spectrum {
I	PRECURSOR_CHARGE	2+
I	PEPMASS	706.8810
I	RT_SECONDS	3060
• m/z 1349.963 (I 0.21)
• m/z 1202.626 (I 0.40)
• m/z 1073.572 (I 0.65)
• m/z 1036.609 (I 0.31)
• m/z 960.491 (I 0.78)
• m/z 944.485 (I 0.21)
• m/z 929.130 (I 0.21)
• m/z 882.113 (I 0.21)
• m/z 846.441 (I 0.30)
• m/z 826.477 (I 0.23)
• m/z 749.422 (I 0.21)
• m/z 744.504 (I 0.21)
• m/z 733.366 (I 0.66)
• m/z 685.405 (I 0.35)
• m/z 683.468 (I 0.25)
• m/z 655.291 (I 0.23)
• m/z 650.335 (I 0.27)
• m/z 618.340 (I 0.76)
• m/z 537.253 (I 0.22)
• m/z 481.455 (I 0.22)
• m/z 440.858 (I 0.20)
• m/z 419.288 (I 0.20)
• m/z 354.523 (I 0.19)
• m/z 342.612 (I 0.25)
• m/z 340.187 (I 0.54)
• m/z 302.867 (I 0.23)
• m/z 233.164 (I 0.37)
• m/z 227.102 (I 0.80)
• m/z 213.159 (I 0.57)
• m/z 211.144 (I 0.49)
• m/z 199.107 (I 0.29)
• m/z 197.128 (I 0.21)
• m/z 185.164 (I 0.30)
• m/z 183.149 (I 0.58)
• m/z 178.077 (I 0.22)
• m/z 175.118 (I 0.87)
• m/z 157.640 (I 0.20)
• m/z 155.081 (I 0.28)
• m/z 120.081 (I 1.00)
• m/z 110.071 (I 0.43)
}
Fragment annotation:
| m/z | ion |
|---|---|
| 175.118 | y1+ |
| 618.340 | y6+ |
| 733.366 | y7+ |
| 846.441 | y8+ |
| 960.491 | y9+ |
| 1073.572 | y10+ |
| 1202.626 | y11+ |
| 650.335 | y12++ |
| 211.144 | b2+ |
| 340.187 | b3+ |
| 183.149 | a2+ |
| 199.107 | internal-PE-CO |
| 227.102 | internal-PE |
Interpretation: LPEINLDGMVGVR
Est. probability: 0.99
Mods: none; Elemental formula: C61H105N17O19S; Mass error: -1.3 ppm; Bond coverage: 8 of 12

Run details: Experimental condition: run type: standard. MS/MS fragmentation: HCD. Material: synthetic peptides.